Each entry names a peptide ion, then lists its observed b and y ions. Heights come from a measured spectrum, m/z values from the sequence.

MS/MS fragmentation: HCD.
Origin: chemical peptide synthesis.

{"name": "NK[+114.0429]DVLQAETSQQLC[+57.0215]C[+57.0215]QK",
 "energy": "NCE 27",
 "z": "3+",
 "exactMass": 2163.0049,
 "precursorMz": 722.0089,
 "MZ": [147.113, 275.171, 342.687, 354.662, 357.188, 406.717, 435.202, 442.235, 472.215, 482.721, 506.757, 526.237, 557.280, 571.283, 576.760, 595.233, 600.796, 664.826, 676.800, 684.367, 708.317, 728.855, 740.830, 785.397, 812.426, 836.375, 883.463, 964.434, 1009.457, 1012.506, 1051.466, 1113.553, 1152.514, 1200.585, 1281.556, 1328.644, 1352.593],
 "h": [0.170, 0.100, 0.060, 0.030, 0.220, 0.190, 0.440, 0.210, 0.100, 0.080, 0.090, 0.070, 0.120, 0.270, 0.070, 1.000, 0.030, 0.080, 0.030, 0.470, 0.850, 0.080, 0.040, 0.060, 0.480, 0.650, 0.370, 0.360, 0.030, 0.350, 0.540, 0.110, 0.420, 0.080, 0.090, 0.050, 0.130],
 "annotation": ["y1", "y2", "b5^2+", "y5^2+", "b2", "b6^2+", "y3", "b7^2+", "b3", "y7^2+", "b8^2+", "y8^2+", "b9^2+", "b4", "y9^2+", "y4", "b10^2+", "b11^2+", "y11^2+", "b5", "y5", "b12^2+", "y12^2+", "b13^2+", "b6", "y6", "b7", "y7", "b16^2+", "b8", "y8", "b9", "y9", "b10", "y10", "b11", "y11"]}

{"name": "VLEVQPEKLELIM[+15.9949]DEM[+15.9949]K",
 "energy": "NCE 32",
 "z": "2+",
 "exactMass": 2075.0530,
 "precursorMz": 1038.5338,
 "MZ": [147.113, 213.160, 294.148, 342.202, 423.191, 441.271, 538.218, 569.329, 685.253, 754.373, 798.337, 818.402, 867.936, 911.421, 1036.604, 1040.464, 1165.646, 1278.730, 1391.814, 1507.738, 1782.919],
 "h": [0.060, 0.630, 0.180, 1.000, 0.080, 0.320, 0.100, 0.150, 0.130, 0.150, 0.060, 0.030, 0.040, 0.050, 0.070, 0.050, 0.090, 0.060, 0.050, 0.290, 0.040],
 "annotation": ["y1", "b2", "y2", "b3", "y3", "b4", "y4", "b5", "y5", "y12^2+", "y6", "y13^2+", "y14^2+", "y7", "b9", "y8", "b10", "b11", "b12", "y12", "b15"]}

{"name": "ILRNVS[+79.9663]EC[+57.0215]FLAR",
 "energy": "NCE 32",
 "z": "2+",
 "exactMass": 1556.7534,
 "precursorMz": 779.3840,
 "MZ": [175.119, 227.175, 246.156, 359.240, 383.277, 497.319, 506.309, 596.388, 795.382, 962.380, 1175.491],
 "h": [1.000, 0.180, 0.300, 0.180, 0.480, 0.160, 0.150, 0.170, 0.490, 0.070, 0.090],
 "annotation": ["y1", "b2", "y2", "y3", "b3", "b4", "y4", "b5", "y6", "y7", "y9"]}

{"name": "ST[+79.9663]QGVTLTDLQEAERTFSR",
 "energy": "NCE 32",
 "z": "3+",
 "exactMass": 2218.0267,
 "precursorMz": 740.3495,
 "MZ": [175.119, 269.053, 409.219, 433.728, 454.133, 510.267, 562.278, 618.820, 666.368, 676.334, 726.857, 783.400, 795.411, 833.923, 883.458, 911.968, 975.998, 979.449],
 "h": [0.020, 0.010, 0.040, 0.010, 0.010, 0.010, 0.010, 0.150, 0.010, 0.100, 0.320, 0.270, 0.010, 1.000, 0.200, 0.720, 0.090, 0.010],
 "annotation": ["y1", "b2", "y3", "y7^2+", "b4", "y4", "y9^2+", "y10^2+", "y5", "y11^2+", "y12^2+", "y13^2+", "y6", "y14^2+", "y15^2+", "y16^2+", "y17^2+", "b17^2+"]}

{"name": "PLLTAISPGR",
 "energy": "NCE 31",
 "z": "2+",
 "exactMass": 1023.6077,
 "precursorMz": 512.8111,
 "MZ": [175.119, 211.144, 324.228, 329.193, 416.225, 425.276, 496.313, 529.309, 600.346, 609.397, 701.394, 814.478, 927.562],
 "h": [0.030, 0.750, 0.210, 0.080, 0.230, 0.050, 0.070, 0.310, 0.390, 0.020, 0.890, 1.000, 0.230],
 "annotation": ["y1", "b2", "b3", "y3", "y4", "b4", "b5", "y5", "y6", "b6", "y7", "y8", "y9"]}

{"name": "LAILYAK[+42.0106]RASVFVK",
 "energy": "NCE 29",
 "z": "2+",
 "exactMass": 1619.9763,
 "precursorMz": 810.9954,
 "MZ": [147.113, 185.128, 246.181, 298.213, 393.250, 411.297, 486.305, 492.318, 521.824, 524.319, 565.340, 579.350, 614.874, 650.387, 662.393, 688.408, 718.935, 737.943, 754.453, 806.488, 976.594, 1042.641, 1047.631, 1129.673, 1210.694, 1228.741, 1323.778, 1375.810, 1474.878],
 "h": [0.750, 0.430, 0.530, 0.820, 0.590, 0.180, 0.100, 0.170, 0.340, 0.060, 0.380, 0.110, 0.070, 0.070, 0.560, 0.090, 0.520, 0.070, 0.280, 0.110, 0.250, 0.070, 0.420, 0.230, 0.860, 1.000, 0.440, 0.950, 0.700],
 "annotation": ["y1", "b2", "y2", "b3", "y3", "b4", "b8^2+", "y4", "b9^2+", "y9^2+", "b10^2+", "y5", "b11^2+", "y6", "y11^2+", "b12^2+", "y12^2+", "b13^2+", "y13^2+", "y7", "y8", "b9", "y9", "b10", "y10", "b11", "y11", "b12", "b13"]}